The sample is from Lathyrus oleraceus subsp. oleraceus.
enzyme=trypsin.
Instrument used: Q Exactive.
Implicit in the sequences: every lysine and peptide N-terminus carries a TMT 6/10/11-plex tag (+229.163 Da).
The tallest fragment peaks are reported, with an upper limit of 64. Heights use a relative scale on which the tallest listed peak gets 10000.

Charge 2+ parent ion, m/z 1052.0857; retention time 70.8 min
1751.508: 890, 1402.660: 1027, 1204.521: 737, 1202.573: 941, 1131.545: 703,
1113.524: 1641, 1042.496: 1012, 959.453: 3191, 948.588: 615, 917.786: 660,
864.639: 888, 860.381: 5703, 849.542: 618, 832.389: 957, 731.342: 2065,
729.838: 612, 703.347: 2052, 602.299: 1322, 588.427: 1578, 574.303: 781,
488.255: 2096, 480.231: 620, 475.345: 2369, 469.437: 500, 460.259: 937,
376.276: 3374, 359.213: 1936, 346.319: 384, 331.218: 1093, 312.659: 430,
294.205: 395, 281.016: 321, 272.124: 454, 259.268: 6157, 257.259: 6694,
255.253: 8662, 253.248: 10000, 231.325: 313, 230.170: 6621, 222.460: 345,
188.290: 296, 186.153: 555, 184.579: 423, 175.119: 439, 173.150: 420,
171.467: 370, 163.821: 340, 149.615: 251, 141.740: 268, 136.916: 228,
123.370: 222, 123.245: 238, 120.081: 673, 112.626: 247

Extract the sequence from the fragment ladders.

Since the precursor at m/z 1052.0857 has charge 2+, its neutral mass is 2102.157 Da.

y ions read from the C-terminal end; the starting point is water plus a proton (19.018):
y1 376.276: +357.258 = K(+229.16)
y2 475.345: +99.069 = V
y3 588.427: +113.082 = L/I
Mass difference, last y ion to MH+: 1514.74 = a gap, not read here

Start at 1.007 (a proton) and follow the b series from the N-terminus:
b1 359.213: +358.206 = E with the terminal +229.16
b2 488.255: +129.042 = E
b3 602.299: +114.044 = N
b4 731.342: +129.043 = E
b5 860.381: +129.039 = E
b6 959.453: +99.072 = V
b8 1131.545: +172.092 = a gap (could be A + T, in either order)
b9 1202.573: +71.028 = A
b11 1402.660: +200.087 = a gap (could be A + E, in either order)

Between the cleavages of b 1402.660 and y 588.427, by the precursor mass: 113.08 = L/I

Partial sequence: EENEEV[172.092 Da]A[200.087 Da]LLVK. L is written for L/I.

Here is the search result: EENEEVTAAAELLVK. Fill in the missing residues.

172.092 = TA (calculated 172.085)
200.087 = AE (calculated 200.080)
Total: 2102.151 Da calculated, 2102.157 Da from the precursor.

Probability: 99%
Fragment matches: 230.170 = cleaved tag, 860.381 = b5, 376.276 = y1, 959.453 = b6, 475.345 = y2, 488.255 = b2, 731.342 = b4, 703.347 = a4, 359.213 = b1, 1113.524 = b8-H2O, 588.427 = y3, 602.299 = b3, 331.218 = a1, 1402.660 = b11, 1042.496 = b7-H2O, 832.389 = a5, 1202.573 = b9, 460.259 = a2, 574.303 = a3, 1131.545 = b8, 272.124 = AAE internal